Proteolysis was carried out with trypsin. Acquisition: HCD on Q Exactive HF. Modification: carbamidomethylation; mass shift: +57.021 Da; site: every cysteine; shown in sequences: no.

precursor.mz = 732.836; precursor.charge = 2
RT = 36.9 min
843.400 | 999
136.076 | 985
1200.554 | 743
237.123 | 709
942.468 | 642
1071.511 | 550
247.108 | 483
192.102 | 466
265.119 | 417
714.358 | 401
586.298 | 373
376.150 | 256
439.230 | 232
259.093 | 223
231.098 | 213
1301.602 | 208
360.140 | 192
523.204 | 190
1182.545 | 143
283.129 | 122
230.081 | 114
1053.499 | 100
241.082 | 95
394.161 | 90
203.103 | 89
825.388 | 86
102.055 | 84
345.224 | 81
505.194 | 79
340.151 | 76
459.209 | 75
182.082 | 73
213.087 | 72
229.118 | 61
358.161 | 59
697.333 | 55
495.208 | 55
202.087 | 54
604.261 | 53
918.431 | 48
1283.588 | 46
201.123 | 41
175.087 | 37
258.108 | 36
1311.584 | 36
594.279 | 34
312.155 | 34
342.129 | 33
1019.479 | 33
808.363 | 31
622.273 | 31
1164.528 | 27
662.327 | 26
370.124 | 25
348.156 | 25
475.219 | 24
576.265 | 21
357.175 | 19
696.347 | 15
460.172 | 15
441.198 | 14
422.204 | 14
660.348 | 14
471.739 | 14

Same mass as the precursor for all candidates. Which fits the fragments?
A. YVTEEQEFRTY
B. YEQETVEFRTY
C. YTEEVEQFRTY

C
Matched b and y ions stand at 10 for A, 7 for B and 18 for C.

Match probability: 99%
Ion assignments:
102.055	Imm-E
136.076	Imm-Y
182.082	y1
201.123	EV-CO internal
203.103	TE-CO internal
213.087	TE-H2O internal
229.118	EV internal
231.098	TE internal
237.123	a2
241.082	EE-H2O internal
247.108	b2-H2O
258.108	EQ internal
259.093	EE internal
265.119	b2
283.129	y2
340.151	EEV-H2O internal
342.129	TEE-H2O internal
357.175	VEQ internal
358.161	EEV internal
360.140	TEE internal
376.150	b3-H2O
394.161	b3
422.204	y6^2
439.230	y3
459.209	TEEV internal
471.739	y7^2
495.208	a4
505.194	b4-H2O
523.204	b4
586.298	y4
594.279	a5
604.261	b5-H2O
622.273	b5
696.347	y5-H2O
697.333	y5-NH3
714.358	y5
825.388	y6-H2O
843.400	y6
942.468	y7
1053.499	y8-H2O
1071.511	y8
1164.528	b9-H2O
1182.545	b9
1200.554	y9
1283.588	b10
1301.602	y10